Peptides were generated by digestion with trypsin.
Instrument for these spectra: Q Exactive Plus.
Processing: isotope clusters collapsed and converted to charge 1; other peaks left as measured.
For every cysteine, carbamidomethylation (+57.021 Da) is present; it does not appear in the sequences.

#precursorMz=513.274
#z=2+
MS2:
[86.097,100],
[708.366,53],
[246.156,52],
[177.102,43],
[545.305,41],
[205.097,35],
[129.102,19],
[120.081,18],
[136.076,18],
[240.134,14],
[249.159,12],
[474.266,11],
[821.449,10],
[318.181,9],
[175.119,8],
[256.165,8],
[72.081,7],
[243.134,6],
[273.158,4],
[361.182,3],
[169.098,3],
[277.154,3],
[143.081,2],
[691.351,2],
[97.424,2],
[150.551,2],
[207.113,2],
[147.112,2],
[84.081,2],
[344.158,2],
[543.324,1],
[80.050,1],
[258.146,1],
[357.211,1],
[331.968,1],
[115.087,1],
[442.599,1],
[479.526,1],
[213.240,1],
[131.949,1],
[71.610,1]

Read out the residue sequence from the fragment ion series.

The precursor is at m/z 513.274, its charge is 2+, and its neutral mass is 1024.533 Da.

y ladder, read from the C-terminal end, beginning with water plus a proton (19.018):
y1 175.119: +156.101 = R
y2 246.156: +71.037 = A
y3 361.182: +115.026 = D
y4 474.266: +113.084 = L/I
y5 545.305: +71.039 = A
y6 708.366: +163.061 = Y
y7 821.449: +113.083 = L/I
From the end of the y ladder to the whole peptide (MH+): 204.09 = tentatively F + G, order unknown

b series, N-terminal residue first, counted from a proton (1.007):
b2 205.097: +204.090 = tentatively F + G, order unknown
b3 318.181: +113.084 = L/I

Result: [gap 204.090]LYALDAR, incomplete where a mass is shown. Leu and Ile weigh the same, so both are written L.

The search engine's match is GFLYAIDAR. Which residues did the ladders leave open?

204.090: GF, 204.090 by calculation
Calculated mass 1024.534 Da; observed 1024.533 Da.

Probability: 99%
Marked peaks: 175.12 y(1), 246.16 y(2), 361.18 y(3), 474.27 y(4), 545.31 y(5), 273.16 y(5)++, 708.37 y(6), 821.45 y(7), 205.10 b(2), 318.18 b(3), 344.16 y(3)-NH3, 177.10 a(2), 249.16 LY-CO internal, 277.15 LY internal, 86.10 immonium L/I, 120.08 immonium F, 136.08 immonium Y